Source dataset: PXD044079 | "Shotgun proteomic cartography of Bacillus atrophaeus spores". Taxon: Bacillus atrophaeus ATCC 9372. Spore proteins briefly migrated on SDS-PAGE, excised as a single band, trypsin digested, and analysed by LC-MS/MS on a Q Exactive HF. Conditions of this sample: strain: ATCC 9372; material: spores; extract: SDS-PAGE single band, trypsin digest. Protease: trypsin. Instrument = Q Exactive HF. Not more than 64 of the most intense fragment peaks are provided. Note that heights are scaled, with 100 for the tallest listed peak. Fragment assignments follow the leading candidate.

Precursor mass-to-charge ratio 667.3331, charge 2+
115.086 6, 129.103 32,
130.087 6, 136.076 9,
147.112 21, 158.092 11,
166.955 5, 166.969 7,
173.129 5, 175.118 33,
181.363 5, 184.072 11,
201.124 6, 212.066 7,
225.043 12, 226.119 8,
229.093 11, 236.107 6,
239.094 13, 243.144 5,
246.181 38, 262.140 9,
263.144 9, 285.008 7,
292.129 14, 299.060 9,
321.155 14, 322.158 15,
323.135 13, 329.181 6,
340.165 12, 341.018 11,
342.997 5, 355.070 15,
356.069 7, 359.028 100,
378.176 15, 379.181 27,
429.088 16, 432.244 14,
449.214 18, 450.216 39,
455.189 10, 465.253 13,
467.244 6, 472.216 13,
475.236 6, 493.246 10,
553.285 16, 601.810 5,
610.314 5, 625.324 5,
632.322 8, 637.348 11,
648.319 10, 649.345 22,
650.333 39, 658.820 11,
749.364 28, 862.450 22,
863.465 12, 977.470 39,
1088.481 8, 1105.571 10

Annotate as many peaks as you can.
147.112 y(1) +K, 246.181 y(2) +V, 432.244 y(4) +AD, 648.319 y(6) +SE, 749.364 y(7) +T, 862.450 y(8) +I, 977.470 y(9) +D, 1105.571 y(10) +K, 553.285 y(10)^2+, 610.314 y(11)^2+ +N, 229.093 b(2) +NN, 472.216 b(4) +KD, 1088.481 b(10), 129.103 y(1)-H2O, 130.087 y(1)-NH3, 212.066 b(2)-NH3, 340.165 b(3)-NH3, 455.189 b(4)-NH3, 658.820 parent-NH3^2+

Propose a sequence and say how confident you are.
NNKDITSEADVK (firm)

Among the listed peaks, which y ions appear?
y1, y2, y4, y6, y7, y8, y9, y10 and y11.

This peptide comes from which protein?
Cystine ABC transporter (Substrate-binding lipoprotein) (BATR1942_20480, A0ABM5M4V6), residues 140 to 151.

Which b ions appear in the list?
b2, b4 and b10.